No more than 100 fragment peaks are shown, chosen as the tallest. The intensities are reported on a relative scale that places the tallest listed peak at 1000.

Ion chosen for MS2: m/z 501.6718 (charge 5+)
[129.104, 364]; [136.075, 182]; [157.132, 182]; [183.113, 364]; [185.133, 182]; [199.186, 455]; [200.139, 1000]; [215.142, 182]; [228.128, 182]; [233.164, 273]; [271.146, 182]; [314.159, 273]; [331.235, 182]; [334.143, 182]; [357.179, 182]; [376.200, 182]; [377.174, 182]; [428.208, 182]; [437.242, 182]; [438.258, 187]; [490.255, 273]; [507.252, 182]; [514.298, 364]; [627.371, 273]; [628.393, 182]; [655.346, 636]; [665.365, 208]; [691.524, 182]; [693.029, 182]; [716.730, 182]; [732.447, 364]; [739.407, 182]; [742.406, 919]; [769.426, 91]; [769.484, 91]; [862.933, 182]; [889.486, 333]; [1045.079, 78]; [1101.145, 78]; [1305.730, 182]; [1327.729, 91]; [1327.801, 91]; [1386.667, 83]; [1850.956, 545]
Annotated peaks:
mz,ion
331.235,y3 +ALK
739.407,y7
1850.956,y17
655.346,y18^3 +I
716.730,y20^3 +AL
357.179,b3 +NLE
428.208,b4 +A
129.104,y1-18
200.139,a2
Candidate: NLEALIDFVKENGGHKVDGHALK, 90%
Molecular formula: C111H178N32O34
Monoisotopic mass: 2503.3183 Da
Share of listed intensity explained: 31%
Backbone bonds with an ion: 6 of 22
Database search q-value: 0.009

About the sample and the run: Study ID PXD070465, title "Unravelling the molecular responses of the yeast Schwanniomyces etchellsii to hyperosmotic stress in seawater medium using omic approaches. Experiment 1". Sample details: organism: Schwanniomyces etchellsii; strain: CECT 11406; material: yeast cells. The proteins had been digested by trypsin. Mass spectrometer used: TripleTOF 6600+.